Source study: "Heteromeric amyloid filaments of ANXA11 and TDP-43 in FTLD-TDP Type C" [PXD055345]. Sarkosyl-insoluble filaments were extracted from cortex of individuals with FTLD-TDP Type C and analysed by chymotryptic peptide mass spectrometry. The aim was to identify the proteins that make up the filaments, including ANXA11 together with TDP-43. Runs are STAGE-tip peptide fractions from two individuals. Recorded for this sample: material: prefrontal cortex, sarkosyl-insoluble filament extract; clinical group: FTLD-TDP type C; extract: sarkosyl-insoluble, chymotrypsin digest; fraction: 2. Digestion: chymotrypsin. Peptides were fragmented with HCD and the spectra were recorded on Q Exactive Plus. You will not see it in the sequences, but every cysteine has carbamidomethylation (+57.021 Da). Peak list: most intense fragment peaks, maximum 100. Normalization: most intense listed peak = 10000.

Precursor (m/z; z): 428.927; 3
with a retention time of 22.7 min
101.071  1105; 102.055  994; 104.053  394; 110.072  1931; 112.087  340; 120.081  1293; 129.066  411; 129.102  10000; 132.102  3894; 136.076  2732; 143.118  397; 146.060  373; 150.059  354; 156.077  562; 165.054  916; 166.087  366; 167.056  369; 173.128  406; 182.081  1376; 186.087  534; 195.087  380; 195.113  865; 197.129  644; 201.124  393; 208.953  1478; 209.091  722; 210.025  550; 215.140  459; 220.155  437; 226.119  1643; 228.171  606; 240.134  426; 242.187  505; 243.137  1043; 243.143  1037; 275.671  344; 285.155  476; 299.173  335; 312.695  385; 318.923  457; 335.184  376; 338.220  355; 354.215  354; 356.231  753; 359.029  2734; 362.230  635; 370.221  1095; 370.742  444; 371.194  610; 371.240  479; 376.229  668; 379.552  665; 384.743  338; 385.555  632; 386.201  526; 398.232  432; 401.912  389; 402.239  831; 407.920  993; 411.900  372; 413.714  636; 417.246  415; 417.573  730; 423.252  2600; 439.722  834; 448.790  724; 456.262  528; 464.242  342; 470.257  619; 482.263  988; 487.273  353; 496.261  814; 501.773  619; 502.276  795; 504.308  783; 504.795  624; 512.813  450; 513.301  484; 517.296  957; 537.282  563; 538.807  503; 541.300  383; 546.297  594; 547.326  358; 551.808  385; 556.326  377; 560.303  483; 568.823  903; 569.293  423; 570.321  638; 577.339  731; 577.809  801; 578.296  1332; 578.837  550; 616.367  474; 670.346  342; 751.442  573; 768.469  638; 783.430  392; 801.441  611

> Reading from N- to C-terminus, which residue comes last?
L/I, that is, leucine or isoleucine.

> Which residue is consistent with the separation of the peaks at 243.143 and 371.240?
For a gap of 128.097, the match is lysine (K), with residue mass 128.095.

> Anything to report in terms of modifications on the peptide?
The answer is no.

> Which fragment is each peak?
* 132.102 = y1+
* 517.296 = y4+
* 616.367 = y5+
* 801.441 = y7+
* 578.837 = y10++
* 243.143 = b2+
* 371.240 = b3+
* 768.469 = b7+
* 384.743 = b7++
* 448.790 = b8++
* 512.813 = b9++
* 577.339 = b10++
* 243.137 = y2-H2O+
* 371.194 = y3-H2O+
* 783.430 = y7-H2O+
* 513.301 = y9-NH3++
* 570.321 = y10-NH3++
* 226.119 = b2-NH3+
* 354.215 = b3-NH3+
* 751.442 = b7-NH3+
* 376.229 = b7-NH3++
* 504.308 = b9-NH3++
* 568.823 = b10-NH3++
* 423.252 = precursor-NH3+++
* 285.155 = internal GQV
* 299.173 = internal IGQ
* 356.231 = internal NKI
* 386.201 = internal KQE
* 101.071 = imm Q
* 102.055 = imm E

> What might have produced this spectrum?
KNKIGQVKQEL (99%)